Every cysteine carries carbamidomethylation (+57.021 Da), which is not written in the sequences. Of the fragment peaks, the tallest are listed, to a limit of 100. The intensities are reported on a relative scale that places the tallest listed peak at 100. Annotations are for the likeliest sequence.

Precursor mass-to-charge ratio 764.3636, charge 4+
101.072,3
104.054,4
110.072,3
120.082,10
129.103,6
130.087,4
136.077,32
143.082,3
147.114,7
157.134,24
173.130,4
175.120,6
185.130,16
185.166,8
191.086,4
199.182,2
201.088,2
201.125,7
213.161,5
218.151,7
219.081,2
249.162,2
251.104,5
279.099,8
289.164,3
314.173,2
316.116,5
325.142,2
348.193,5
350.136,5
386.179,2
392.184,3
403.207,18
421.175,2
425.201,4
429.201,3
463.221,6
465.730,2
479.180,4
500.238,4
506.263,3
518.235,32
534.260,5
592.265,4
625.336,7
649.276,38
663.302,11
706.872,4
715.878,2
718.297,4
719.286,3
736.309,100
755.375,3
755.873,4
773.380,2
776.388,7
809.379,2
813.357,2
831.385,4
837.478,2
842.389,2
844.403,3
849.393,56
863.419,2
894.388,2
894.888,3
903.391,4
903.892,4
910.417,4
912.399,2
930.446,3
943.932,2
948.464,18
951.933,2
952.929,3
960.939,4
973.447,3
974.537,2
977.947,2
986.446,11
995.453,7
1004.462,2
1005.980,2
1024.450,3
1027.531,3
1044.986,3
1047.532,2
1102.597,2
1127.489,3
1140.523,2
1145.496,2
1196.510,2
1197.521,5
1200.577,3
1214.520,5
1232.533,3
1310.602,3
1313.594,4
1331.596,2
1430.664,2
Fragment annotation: y1 175.120 | y2 289.164 | y3 403.207 | y4 518.235 | y5 649.276 | y5(2+) 325.142 | y6 736.309 | y7 849.393 | y7(2+) 425.201 | y8 948.464 | y9 1047.532 | b2 185.130 | b3 348.193 | b4 463.221 | b5 534.260 | b6 663.302 | b7 776.388 | b8 863.419 | b14(2+) 809.379 | b16(2+) 910.417 | b17(2+) 960.939 | b18(2+) 1004.462 | y3-17 386.179 | y4-17(2+) 251.104 | y6-18 718.297 | y6-17 719.286 | y7-18 831.385 | y8-18 930.446 | y8-18(2+) 465.730 | b17-18(2+) 951.933 | b18-18(2+) 995.453 | b19-18(2+) 1044.986 | a2 157.134 | a5 506.263 | int LS-28 173.130 | int VL-28 185.166 | int SM-28 191.086 | int AE 201.088 | int LS 201.125 | int VL 213.161 | int SM 219.081 | int YD 279.099 | int AEL 314.173 | int DAE 316.116 | int YDA 350.136 | int LYD 392.184 | int DAEL 429.201 | int YDAE 479.180 | imm(Q) 101.072 | imm(M) 104.054 | imm(H) 110.072 | imm(Y) 136.077
Peptide candidates:
1. ALYDAELSQM(ox)QTHISDTSVVLSMDNNR, probability 99%
Modifications: oxidation on M10; Precursor error: +6.0 ppm; Share of listed intensity explained: 75%; Bond coverage: 19 of 26; Observed mass: 3053.425 Da; Stretches of unproven order: A1-L2, Q9-I14, S15-D16

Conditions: The sample comes from Homo sapiens. The sample: material: saliva; clinical group: healthy. The enzyme used for digestion was trypsin. Ions fragmented via HCD.